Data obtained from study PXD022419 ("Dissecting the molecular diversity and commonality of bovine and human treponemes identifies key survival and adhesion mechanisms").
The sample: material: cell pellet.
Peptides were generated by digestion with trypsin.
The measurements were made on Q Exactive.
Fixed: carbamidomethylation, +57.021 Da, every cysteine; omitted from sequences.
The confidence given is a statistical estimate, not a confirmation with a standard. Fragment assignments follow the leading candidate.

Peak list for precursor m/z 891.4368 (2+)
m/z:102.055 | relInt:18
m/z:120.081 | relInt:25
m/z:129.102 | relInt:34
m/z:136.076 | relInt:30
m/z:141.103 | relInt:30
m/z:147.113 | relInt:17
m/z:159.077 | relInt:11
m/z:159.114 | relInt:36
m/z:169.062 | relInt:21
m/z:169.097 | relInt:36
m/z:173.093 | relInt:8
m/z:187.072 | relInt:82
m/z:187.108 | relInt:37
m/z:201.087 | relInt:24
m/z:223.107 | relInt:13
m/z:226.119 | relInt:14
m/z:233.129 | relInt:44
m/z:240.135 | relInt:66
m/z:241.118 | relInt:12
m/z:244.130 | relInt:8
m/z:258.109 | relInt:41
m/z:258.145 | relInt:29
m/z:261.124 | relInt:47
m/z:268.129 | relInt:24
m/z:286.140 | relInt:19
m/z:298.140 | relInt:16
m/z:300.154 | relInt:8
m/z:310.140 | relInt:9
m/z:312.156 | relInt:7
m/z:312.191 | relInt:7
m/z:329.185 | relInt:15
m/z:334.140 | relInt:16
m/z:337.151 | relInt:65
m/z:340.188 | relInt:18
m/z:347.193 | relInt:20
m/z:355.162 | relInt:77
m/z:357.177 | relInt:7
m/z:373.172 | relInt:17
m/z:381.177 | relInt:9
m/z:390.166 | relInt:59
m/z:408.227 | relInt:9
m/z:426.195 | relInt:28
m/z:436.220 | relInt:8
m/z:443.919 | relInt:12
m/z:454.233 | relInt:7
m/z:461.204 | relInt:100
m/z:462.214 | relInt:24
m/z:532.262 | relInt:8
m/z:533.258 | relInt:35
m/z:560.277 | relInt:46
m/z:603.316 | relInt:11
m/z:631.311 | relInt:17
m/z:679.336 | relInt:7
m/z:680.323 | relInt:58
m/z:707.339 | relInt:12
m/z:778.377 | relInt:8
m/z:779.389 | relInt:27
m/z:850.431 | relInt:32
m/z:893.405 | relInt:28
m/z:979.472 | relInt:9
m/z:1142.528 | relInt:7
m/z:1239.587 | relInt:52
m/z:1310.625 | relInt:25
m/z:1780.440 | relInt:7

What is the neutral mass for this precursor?
Multiplying (m/z − 1.00728) by 2 gives a neutral mass of 1780.859 Da.

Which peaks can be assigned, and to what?
int(APYE) at 461.204 | b2+ at 187.072 | b4-H2O+ at 355.162 | int(PYE) at 390.166 | y6+ at 680.323 | y11+ at 1239.587 | int(PY) at 261.124 | int(PY-CO) at 233.129 | int(ADA) at 258.109 | int(VS) at 187.108 | int(VS-CO) at 159.114 | int(AP) at 169.097 | y5+ at 533.258 | y1-H2O+ at 129.102 | y8+ at 850.431 | Imm-Y at 136.076 | int(AP-CO) at 141.103 | a3+ at 258.145 | y7+ at 779.389 | y12+ at 1310.625 | Imm-F at 120.081 | y4+ at 462.214 | int(EA) at 201.087 | b3-H2O+ at 268.129 | b2-H2O+ at 169.062 | y3+ at 347.193 | b3+ at 286.140 | a1+ at 102.055 | y1+ at 147.113 | b4+ at 373.172 | int(FAD) at 334.140 | y3-H2O+ at 329.185 | int(GVS-H2O) at 226.119 | int(PYEAVF) at 707.339 | a2+ at 159.077 | y9+ at 979.472 | int(EAV) at 300.154 | int(GVS) at 244.130 | int(EA-CO) at 173.093 | y10+ at 1142.528 | b5-H2O+ at 454.233

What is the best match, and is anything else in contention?
EGVSVAPYEAVFADAEK, 0.99

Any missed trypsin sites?
There are none.

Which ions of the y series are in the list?
y1, y3, y4, y5, y6, y7, y8, y9, y10, y11 and y12.